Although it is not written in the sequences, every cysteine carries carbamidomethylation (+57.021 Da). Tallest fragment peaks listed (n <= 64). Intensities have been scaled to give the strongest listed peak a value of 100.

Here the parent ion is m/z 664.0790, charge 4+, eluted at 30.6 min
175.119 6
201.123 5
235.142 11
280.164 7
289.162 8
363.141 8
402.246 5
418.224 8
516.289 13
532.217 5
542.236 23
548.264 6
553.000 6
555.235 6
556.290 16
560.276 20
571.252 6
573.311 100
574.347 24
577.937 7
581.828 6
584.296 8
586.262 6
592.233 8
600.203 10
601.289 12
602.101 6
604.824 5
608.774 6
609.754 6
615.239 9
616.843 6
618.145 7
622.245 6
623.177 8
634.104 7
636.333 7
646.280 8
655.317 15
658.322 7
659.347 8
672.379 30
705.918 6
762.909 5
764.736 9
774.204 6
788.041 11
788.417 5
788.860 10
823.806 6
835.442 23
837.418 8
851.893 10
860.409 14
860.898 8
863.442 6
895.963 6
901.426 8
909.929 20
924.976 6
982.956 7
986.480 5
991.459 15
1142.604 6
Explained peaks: y1 +R (175.119); y2 +N (289.162); y3 +I (402.246); y4 +N (516.289); y5 +G (573.311); y6 +V (672.379); y7 +Y (835.442); y7 2+ (418.224); y17 2+ (924.976); b18 2+ (909.929); b19 2+ +Y (991.459); b18-NH3 2+ (901.426); b19-NH3 2+ (982.956); int VT (201.123)
Suggested sequence: GSM[+15.9949]AANEKADESSKPVTVYVGNINR
Assignment confidence: 90%
Next best: none
Modifications: oxidation on M3
Chemical formula: C110H181N33O41S
Theoretical neutral mass: 2652.2813 Da
Error: +2.1 ppm
Bond coverage: 8 of 24
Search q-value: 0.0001
Protein: PWI domain-containing protein (TGME49_270770, S8EYE3)
Species: Toxoplasma gondii
Stretches of unproven order: G1-K8, A9-V18

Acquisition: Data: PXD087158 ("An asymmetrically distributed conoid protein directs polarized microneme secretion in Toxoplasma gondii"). Sampled organism(s): Toxoplasma gondii ME49. Experimental condition: extract: streptavidin enrichment of biotinylated proteins, in-gel tryptic digest. Proteolysis was carried out with trypsin.